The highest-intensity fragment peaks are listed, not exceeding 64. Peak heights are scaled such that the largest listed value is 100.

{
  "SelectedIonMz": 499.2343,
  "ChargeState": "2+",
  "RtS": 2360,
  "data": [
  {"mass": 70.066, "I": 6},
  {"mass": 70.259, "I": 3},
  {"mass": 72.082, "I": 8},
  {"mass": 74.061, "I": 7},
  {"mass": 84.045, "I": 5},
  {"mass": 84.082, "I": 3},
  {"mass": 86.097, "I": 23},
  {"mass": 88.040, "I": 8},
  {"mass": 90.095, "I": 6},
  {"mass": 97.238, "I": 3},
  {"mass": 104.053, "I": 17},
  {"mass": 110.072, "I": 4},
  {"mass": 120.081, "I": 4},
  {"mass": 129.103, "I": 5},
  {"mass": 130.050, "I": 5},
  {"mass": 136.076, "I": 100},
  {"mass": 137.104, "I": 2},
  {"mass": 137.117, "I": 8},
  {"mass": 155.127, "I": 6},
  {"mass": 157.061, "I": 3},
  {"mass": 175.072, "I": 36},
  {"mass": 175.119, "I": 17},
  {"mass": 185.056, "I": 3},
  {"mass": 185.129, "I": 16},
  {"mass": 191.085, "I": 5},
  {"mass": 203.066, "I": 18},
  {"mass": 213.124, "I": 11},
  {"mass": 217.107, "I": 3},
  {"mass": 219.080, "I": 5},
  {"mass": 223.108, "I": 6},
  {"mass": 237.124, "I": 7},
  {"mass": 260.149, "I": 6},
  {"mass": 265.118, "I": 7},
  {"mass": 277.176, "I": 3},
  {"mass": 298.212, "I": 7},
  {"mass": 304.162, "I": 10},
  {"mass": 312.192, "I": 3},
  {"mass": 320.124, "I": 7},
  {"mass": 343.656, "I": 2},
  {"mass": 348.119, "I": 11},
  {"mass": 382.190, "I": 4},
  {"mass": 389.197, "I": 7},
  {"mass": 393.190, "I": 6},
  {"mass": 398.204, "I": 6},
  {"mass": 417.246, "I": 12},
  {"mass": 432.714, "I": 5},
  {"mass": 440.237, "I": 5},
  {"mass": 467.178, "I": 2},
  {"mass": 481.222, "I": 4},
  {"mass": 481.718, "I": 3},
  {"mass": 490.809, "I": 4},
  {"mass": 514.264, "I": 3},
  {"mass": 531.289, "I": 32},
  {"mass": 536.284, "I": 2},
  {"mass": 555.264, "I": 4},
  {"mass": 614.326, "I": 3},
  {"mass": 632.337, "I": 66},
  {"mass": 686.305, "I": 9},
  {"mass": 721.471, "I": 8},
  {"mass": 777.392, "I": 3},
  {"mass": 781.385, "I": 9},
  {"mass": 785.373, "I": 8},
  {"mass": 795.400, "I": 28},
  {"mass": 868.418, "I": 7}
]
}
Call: DSYTNLER 0.99
PTMs: none | Elemental formula: C41H64N12O17 | Calculated mass: 996.4512 Da | Share of listed intensity explained: 64% | Backbone bonds with an ion: 6 of 7 | Precursor neutral mass: 996.454 Da | Order taken from the database: D1-S2
Interpreted peaks: [(136.076, "immonium Y"), (632.337, "y5"), (175.072, "a2"), (531.289, "y4"), (795.400, "y6"), (86.097, "immonium L/I"), (203.066, "b2"), (175.119, "y1"), (417.246, "y3"), (348.119, "b3-H2O"), (304.162, "y2"), (88.040, "a1"), (74.061, "immonium T"), (265.118, "internal-YT"), (389.197, "y6-H2O++"), (237.124, "internal-YT-CO"), (398.204, "y6++"), (432.714, "y7-H2O++"), (84.045, "immonium E-H2O"), (185.056, "b2-H2O"), (614.326, "y5-H2O"), (777.392, "y6-H2O"), (514.264, "y4-NH3"), (467.178, "b4")]

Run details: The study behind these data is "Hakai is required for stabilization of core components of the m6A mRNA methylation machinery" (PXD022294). The specimen is from Drosophila melanogaster. Recorded for this sample: strain: S2R+; material: cells; silac mix: Hakai knockdown (heavy) vs lacZ control knockdown (light), forward. The peptides result from digestion with trypsin. MS2 spectra: HCD, acquired on Q Exactive Plus.